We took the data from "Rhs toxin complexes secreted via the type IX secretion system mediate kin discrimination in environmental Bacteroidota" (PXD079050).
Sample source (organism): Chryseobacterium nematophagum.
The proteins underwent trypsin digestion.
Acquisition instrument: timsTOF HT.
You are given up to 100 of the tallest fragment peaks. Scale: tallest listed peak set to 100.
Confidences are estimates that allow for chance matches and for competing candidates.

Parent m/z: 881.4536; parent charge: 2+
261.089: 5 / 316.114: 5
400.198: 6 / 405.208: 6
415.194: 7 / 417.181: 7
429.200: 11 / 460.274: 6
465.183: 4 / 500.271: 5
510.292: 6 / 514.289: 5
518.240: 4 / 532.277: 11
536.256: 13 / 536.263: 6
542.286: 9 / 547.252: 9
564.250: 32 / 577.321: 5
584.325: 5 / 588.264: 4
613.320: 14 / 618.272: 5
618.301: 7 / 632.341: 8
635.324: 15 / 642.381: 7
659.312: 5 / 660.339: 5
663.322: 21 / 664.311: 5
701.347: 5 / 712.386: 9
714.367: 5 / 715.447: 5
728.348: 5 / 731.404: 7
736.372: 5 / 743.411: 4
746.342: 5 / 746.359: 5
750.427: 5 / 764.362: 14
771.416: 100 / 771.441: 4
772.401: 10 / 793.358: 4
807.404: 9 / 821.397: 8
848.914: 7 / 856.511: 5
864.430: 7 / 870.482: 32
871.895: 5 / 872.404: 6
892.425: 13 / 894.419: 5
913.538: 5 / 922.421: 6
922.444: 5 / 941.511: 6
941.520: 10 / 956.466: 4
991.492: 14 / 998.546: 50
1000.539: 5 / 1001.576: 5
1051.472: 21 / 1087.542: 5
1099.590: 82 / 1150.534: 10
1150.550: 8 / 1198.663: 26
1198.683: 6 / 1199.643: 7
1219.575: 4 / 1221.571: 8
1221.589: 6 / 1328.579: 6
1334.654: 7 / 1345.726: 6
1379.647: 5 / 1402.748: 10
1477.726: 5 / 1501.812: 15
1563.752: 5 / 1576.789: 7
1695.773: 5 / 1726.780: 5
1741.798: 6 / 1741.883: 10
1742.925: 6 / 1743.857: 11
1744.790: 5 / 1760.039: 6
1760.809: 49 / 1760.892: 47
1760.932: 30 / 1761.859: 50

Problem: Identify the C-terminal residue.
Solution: R, arginine.

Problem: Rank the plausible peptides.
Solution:
* MEVGFVTGAVPVDWVR, near certain

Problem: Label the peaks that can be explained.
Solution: b2 261.089 | b4 417.181 | y3 460.274 | a5 536.256 | b5 564.250 | a6 635.324 | b6 663.322 | a7 736.372 | b7-H2O 746.359 | b7 764.362 | y6 771.416 | b8 821.397 | a9 864.430 | y7 870.482 | b9 892.425 | y8 941.520 | b10 991.492 | y9 998.546 | y10 1099.590 | y11 1198.663 | y12 1345.726 | y13 1402.748 | y14 1501.812

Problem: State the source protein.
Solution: Phosphoribosylformylglycinamidine synthase (D1632_12975, A0A3M7L7D6), residues 410 to 425; it is shared, with other genes numbering 1.

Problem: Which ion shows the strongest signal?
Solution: The peak at m/z 771.416 is y6: the last 6 residues (PVDWVR), charge 1+.